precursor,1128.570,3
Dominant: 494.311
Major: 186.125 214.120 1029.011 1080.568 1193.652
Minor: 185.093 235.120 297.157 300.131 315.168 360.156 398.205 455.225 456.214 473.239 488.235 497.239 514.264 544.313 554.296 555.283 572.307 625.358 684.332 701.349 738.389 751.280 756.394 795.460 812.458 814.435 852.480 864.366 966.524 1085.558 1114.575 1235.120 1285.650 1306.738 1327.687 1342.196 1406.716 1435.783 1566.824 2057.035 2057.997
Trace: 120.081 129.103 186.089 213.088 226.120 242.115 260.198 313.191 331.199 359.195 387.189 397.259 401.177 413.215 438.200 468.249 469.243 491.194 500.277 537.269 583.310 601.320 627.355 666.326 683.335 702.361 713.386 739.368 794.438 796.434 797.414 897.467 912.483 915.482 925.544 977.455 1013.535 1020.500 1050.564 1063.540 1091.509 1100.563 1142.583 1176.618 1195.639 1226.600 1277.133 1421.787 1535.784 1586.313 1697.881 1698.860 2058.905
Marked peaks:
260.20  y2
397.26  y3
494.31  y4
625.36  y5
795.46  y7
852.48  y8
966.52  y9
1080.57  y10
1193.65  y11
1306.74  y12
1435.78  y13
1566.82  y14
1697.88  y15
2057.04  y18
1029.01  y18++
1085.56  y19++
1142.58  y20++
1235.12  y22++
1285.65  y23++
1342.20  y24++
1406.72  y25++
214.12  b2
315.17  b3
473.24  b5
572.31  b6
701.35  b7
814.44  b8
915.48  b9
1100.56  b11
1327.69  b13
129.10  y1-H2O
1063.54  y10-NH3
1176.62  y11-NH3
1020.50  y18-NH3++
1226.60  y22-NH3++
1277.13  y23-NH3++
297.16  b3-H2O
398.21  b4-H2O
455.23  b5-H2O
456.21  b5-NH3
554.30  b6-H2O
555.28  b6-NH3
683.34  b7-H2O
684.33  b7-NH3
796.43  b8-H2O
797.41  b8-NH3
897.47  b9-H2O
186.13  a2
544.31  a6
185.09  int. PD-CO
186.09  int. GQ
213.09  int. PD
235.12  int. PH
300.13  int. GQN
359.20  int. VTTG
360.16  int. PDF
387.19  int. TGVE
413.22  int. GQNL
751.28  int. PDFMME
120.08  imm F
Best candidate: NVTTGVELTGQNLPDFMMEILNNGGLMPHLK
Chance of being right: 99%
Alternative assignments: nothing close
Modifications: none; Chemical formula: C147H239N39O46S3; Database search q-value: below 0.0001; Protein match: 3-isopropylmalate dehydratase small subunit (leuD, Q6M0Y2); Residues: 131-161; Species: Methanococcus maripaludis; Stretches of unproven order: N1-V2, T4-G5, G10-Q11, P14-F16, G25-L26, L30-K31

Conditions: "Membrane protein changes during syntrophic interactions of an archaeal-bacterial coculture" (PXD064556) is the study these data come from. The study covers Nitratidesulfovibrio vulgaris str. Hildenborough and Methanococcus maripaludis S2. Sample conditions: material: whole cells; medium: CCMA medium, anaerobic, 37 °C; time: stationary phase. Protein digestion was performed with trypsin. The mass spectrometer used was Orbitrap Exploris 480, with HCD as the fragmentation method.